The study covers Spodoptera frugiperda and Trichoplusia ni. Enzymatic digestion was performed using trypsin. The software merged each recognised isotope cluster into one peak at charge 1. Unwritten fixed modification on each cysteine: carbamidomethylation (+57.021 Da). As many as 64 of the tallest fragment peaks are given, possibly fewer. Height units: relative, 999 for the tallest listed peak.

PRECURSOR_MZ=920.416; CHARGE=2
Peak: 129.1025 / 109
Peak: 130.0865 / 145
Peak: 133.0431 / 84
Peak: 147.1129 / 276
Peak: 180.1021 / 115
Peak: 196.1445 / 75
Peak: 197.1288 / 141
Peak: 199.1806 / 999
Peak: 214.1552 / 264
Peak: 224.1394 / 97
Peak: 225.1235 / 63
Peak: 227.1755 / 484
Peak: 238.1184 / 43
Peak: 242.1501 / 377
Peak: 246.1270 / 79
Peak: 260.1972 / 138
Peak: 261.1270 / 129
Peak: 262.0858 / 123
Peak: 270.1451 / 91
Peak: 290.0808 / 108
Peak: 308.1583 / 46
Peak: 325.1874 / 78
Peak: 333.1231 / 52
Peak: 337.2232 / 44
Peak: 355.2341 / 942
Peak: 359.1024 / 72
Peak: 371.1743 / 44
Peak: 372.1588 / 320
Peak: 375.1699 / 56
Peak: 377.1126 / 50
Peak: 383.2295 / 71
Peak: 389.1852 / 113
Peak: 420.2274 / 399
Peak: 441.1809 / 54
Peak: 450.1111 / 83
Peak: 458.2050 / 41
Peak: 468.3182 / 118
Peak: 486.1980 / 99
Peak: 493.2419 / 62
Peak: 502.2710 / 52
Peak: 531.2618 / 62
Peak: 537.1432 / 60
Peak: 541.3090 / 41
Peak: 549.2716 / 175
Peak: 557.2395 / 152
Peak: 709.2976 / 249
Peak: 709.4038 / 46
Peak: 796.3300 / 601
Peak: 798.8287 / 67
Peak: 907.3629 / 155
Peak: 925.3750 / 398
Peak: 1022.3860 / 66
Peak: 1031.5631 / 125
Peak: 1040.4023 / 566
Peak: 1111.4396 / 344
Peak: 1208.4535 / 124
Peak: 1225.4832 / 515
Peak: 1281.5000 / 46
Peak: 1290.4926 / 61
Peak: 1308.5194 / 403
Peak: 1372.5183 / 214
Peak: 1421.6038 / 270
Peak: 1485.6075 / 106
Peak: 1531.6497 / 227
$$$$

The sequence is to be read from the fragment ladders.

The precursor sits at m/z 920.416 with charge 2+, so the neutral mass is 1838.817 Da.

Reading the y ions from the C-terminus, with water plus a proton (19.018) as the start:
y1 147.1129: +128.0951 = K
y2 260.1972: +113.0843 = L/I
y3 420.2274: +160.0302 = C(+57.02)
y4 549.2716: +129.0442 = E
y5 709.2976: +160.0260 = C(+57.02)
y6 796.3300: +87.0324 = S
y7 925.3750: +129.0450 = E
y8 1040.4023: +115.0273 = D
y9 1111.4396: +71.0373 = A
y10 1225.4832: +114.0436 = N
y11 1372.5183: +147.0351 = M(+15.99)
y12 1485.6075: +113.0892 = L/I
Step from the last y ion to MH+: 354.22 = a gap, not read here

b series from the N-terminal end, starting value H+ (1.007):
b2 227.1755: +226.1682 = a mass that would fit L/I + L/I
b3 355.2341: +128.0586 = Q
b4 468.3182: +113.0841 = L/I

Combined: <gap 226.1682>QLM(+15.99)NADESCECLK. These steps give only the mass of each gap. L = Leu or Ile.

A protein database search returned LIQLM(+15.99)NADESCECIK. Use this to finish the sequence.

- LI: calculated 226.168, observed 226.1682
Its calculated mass is 1838.821 Da, and the precursor gives 1838.817.

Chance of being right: 99%
Peak identities: 129.10 is y_1-H2O | 130.09 is y_1-NH3 | 133.04 is imm(C(cam)) | 147.11 is y_1 | 199.18 is a_2 | 214.16 is internal IQ-CO | 227.18 is b_2 | 242.15 is internal IQ | 260.20 is y_2 | 261.13 is internal LM(+15.99) | 262.09 is internal M(+15.99)N | 290.08 is internal CE | 333.12 is internal M(+15.99)NA | 337.22 is b_3-H2O | 355.23 is b_3 | 359.10 is internal ESC-H2O | 375.17 is internal LM(+15.99)N | 377.11 is internal ESC | 389.19 is internal QLM(+15.99) | 420.23 is y_3 | 450.11 is internal CEC | 468.32 is b_4 | 502.27 is internal IQLM(+15.99) | 531.26 is y_4-H2O | 537.14 is internal SCEC | 549.27 is y_4 | 709.30 is y_5 | 796.33 is y_6 | 798.83 is y_13-NH3++ | 907.36 is y_7-H2O | 925.38 is y_7 | 1022.39 is y_8-H2O | 1040.40 is y_8 | 1111.44 is y_9 | 1208.45 is y_10-NH3 | 1225.48 is y_10 | 1308.52 is y_11-CH4SO | 1372.52 is y_11 | 1421.60 is y_12-CH4SO | 1485.61 is y_12